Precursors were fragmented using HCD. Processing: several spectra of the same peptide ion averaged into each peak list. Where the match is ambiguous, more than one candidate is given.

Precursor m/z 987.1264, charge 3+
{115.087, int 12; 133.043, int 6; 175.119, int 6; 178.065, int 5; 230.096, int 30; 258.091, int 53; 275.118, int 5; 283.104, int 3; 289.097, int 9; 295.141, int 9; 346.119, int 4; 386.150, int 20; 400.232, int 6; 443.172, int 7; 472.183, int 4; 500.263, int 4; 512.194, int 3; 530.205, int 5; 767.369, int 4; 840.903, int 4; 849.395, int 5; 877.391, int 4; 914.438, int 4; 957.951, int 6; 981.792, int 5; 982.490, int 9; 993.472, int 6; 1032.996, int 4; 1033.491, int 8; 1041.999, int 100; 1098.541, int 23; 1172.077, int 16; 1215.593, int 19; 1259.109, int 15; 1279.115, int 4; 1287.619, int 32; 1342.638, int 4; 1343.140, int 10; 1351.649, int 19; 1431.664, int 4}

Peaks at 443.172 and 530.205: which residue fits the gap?
The interval measures 87.033 and matches serine (S), residue mass 87.032.

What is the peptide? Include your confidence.
#1 PC[Carbamidomethyl]QGSSFLPASFFSSSC[Carbamidomethyl]LPVSC[Carbamidomethyl]RPQR (near certain, 99%)

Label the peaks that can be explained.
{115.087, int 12 n/a; 133.043, int 6 Imm-C(cam); 175.119, int 6 y1; 178.065, int 5 n/a; 230.096, int 30 a2; 258.091, int 53 b2; 275.118, int 5 n/a; 283.104, int 3 n/a; 289.097, int 9 internal C[Carbamidomethyl]Q; 295.141, int 9 internal FF; 346.119, int 4 internal C[Carbamidomethyl]QG; 386.150, int 20 b3; 400.232, int 6 y3; 443.172, int 7 b4; 472.183, int 4 n/a; 500.263, int 4 y8++; 512.194, int 3 b5-H2O; 530.205, int 5 b5; 767.369, int 4 y13++; 840.903, int 4 y14++; 849.395, int 5 a8; 877.391, int 4 b8; 914.438, int 4 y15++; 957.951, int 6 y16++; 981.792, int 5 n/a; 982.490, int 9 y8-NH3; 993.472, int 6 y17++; 1032.996, int 4 y18-H2O++; 1033.491, int 8 y18-NH3++; 1041.999, int 100 y18++; 1098.541, int 23 y19++; 1172.077, int 16 y20++; 1215.593, int 19 y21++; 1259.109, int 15 y22++; 1279.115, int 4 y23-NH3++; 1287.619, int 32 y23++; 1342.638, int 4 y11-NH3; 1343.140, int 10 y24-NH3++; 1351.649, int 19 y24++; 1431.664, int 4 y25++}

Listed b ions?
b2, b3, b4, b5 and b8.

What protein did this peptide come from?
Keratin-associated protein 26-1 (KRTAP26-1, Q6PEX3), residues 91 to 116.

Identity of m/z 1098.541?
Assignment for m/z 1098.541: y19++, i.e. the last 19 residues (LPASFFSSSCLPVSCRPQR), charge 2+.